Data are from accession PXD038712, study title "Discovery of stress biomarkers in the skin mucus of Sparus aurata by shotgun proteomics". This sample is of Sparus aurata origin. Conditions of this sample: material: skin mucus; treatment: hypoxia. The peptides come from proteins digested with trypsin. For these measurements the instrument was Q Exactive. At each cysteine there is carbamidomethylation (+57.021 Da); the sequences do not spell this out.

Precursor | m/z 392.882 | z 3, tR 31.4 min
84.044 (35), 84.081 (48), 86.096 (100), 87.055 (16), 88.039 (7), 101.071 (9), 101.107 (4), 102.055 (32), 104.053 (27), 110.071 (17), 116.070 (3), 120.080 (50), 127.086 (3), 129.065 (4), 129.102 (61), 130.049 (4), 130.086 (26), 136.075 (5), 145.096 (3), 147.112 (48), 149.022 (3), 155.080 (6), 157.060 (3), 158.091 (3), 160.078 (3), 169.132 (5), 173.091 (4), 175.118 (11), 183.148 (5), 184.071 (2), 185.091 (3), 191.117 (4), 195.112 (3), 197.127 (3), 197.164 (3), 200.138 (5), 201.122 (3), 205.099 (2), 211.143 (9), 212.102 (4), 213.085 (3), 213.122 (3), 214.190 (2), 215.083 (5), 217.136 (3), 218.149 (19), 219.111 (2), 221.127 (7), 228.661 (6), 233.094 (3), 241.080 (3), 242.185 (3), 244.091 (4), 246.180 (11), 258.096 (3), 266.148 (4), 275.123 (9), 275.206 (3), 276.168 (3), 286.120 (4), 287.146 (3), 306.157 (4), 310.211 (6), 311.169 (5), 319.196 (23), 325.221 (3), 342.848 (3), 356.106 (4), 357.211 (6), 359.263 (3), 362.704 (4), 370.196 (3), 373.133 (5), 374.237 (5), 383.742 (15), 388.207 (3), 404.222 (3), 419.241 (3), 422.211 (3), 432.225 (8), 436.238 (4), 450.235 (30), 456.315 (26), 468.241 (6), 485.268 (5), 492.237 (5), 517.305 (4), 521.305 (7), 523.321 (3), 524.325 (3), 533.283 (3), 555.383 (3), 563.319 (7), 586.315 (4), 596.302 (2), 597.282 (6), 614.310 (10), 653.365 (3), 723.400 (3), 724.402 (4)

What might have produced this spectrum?
KIDQELMTAK 0.99

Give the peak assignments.
Imm-E-H2O 84.04, Imm-K-NH3 84.08, Imm-L/I 86.10, Imm-D 88.04, Imm-Q 101.07, a1 101.11, Imm-E 102.06, Imm-M 104.05, y1-H2O 129.10, y1-NH3 130.09, y1 147.11, y2-H2O 200.14, y2-NH3 201.12, a2 214.19, y2 218.15, b2 242.19, y3 319.20, b3 357.21, internal-DQE 373.13, y4-H2O 432.23, y4 450.24, b4-NH3 468.24, b4 485.27, y5 563.32, a5 586.32, b5-H2O 596.30, b5-NH3 597.28, b5 614.31

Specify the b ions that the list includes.
b2, b3, b4 and b5.

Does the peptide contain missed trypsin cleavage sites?
1 missed: after K1.